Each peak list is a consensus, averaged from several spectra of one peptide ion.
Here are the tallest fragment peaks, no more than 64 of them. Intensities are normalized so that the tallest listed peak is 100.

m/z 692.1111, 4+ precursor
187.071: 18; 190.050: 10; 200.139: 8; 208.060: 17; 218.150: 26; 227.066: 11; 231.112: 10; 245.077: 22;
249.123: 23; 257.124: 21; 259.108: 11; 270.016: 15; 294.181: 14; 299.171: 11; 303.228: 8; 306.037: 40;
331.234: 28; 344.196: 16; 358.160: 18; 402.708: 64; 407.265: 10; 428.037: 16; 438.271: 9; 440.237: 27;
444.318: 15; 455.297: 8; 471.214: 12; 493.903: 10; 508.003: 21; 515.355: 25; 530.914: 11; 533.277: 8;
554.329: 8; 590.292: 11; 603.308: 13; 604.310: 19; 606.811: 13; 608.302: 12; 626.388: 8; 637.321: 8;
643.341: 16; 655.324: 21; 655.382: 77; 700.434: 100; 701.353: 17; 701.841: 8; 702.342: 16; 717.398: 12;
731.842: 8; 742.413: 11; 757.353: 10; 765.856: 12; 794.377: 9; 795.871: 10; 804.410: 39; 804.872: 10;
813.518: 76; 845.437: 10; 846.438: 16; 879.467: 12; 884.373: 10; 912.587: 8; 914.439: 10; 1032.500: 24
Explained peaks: 218.15 y2 +AK, 331.23 y3 +L, 444.32 y4 +L, 515.36 y5 +A, 700.43 y7 +GQ, 813.52 y8 +L, 407.27 y8 2+, 912.59 y9 +V, 879.47 y21 3+, 245.08 b2 +ED, 358.16 b3 +L, 608.30 b5 +LH, 200.14 y2-H2O, 626.39 y6-NH3, 227.07 b2-H2O, 590.29 b5-H2O, 257.12 GQA internal, 299.17 LGQ internal
Candidate: EDLLHGGAHK[Biotin]T[Biotin]NQVLGQALLAK
Conf.: very strong, 99%
Next best: nothing close
PTMs: biotinylation on K10 and biotinylation on T11
Monoisotopic mass: 2764.4153 Da
Taxon: Escherichia coli
Order taken from the database: L4-H5, G6-Q13, G16-Q17, A21-K22

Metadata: Sample origin: Escherichia coli. Fragmentation was carried out by HCD.